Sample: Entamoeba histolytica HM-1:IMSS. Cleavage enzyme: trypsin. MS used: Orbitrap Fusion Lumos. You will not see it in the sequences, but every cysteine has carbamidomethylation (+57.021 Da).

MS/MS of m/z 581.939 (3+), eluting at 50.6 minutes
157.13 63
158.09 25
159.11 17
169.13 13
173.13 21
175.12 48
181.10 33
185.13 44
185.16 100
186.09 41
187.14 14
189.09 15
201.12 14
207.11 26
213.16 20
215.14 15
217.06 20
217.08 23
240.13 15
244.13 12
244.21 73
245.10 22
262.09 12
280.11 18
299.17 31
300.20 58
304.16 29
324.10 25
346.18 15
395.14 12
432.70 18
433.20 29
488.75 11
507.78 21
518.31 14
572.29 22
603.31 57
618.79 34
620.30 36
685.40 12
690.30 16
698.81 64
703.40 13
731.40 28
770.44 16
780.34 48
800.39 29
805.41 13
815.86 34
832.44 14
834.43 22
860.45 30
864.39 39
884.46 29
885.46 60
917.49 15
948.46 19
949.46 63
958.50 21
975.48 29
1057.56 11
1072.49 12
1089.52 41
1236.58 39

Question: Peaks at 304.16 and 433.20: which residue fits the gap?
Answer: That is a gap of 129.04, so it matches glutamate (E) (residue mass 129.04).

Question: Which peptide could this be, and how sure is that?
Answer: IAYCFNDEKGIEER (0.99)

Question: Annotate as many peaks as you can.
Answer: y1 175.12 | y2 304.16 | y3 433.20 | y5 603.31 | y6 731.40 | y7 860.45 | y8 975.48 | y9 1089.52 | y10 1236.58 | y10²⁺ 618.79 | y11²⁺ 698.81 | y12²⁺ 780.34 | y13²⁺ 815.86 | b2 185.13 | y1-NH3 158.09 | y9-NH3 1072.49 | y11-NH3²⁺ 690.30 | a2 157.13 | internal AYC 395.14

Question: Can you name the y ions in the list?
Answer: y1, y2, y3, y5, y6, y7, y8, y9, y10, y11, y12 and y13.

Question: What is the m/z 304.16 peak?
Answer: For m/z 304.16, the assignment is y2: the last 2 residues (ER), charge 1+.

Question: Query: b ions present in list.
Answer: b2.

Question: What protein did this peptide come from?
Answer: aspartyl aminopeptidase (EHI_021340, C4M049), residues 280 to 293.